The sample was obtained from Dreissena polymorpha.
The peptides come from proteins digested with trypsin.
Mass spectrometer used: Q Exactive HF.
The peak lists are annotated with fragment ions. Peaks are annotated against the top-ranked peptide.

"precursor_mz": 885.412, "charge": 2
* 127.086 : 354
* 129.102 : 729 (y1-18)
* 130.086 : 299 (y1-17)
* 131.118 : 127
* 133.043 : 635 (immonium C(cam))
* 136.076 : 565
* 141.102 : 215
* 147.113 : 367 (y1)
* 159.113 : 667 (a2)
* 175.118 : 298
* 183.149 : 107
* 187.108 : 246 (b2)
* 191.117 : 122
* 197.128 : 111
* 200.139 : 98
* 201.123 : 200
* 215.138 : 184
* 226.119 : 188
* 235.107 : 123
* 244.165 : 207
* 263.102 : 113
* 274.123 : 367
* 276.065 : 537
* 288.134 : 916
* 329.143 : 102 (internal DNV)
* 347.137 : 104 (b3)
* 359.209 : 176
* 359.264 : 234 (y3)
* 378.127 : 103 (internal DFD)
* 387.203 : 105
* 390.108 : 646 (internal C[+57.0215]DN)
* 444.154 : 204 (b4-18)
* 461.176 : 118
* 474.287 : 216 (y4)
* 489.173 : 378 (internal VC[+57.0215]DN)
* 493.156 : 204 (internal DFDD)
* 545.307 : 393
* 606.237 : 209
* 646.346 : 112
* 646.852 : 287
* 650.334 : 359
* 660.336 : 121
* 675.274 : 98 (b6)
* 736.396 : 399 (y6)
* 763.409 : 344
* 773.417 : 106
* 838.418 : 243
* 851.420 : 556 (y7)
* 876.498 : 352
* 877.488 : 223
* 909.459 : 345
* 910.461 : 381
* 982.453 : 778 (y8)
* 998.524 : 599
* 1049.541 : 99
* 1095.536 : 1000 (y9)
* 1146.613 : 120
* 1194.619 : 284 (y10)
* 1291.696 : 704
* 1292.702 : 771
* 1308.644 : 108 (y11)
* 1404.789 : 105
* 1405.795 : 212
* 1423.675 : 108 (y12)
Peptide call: SVC[+57.0215]DNVLMDFDDLVK, probability 99%
PTMs: carbamidomethylation on C3; Chemical formula: C75H120N18O27S2; Calculated monoisotopic mass: 1768.8012 Da; Matched intensity: 43%; From protein: NADH dehydrogenase [ubiquinone] flavoprotein 1, mitochondrial (DPMN_073525, A0A9D4BZA5); Residues: 302-316; Organism: Dreissena polymorpha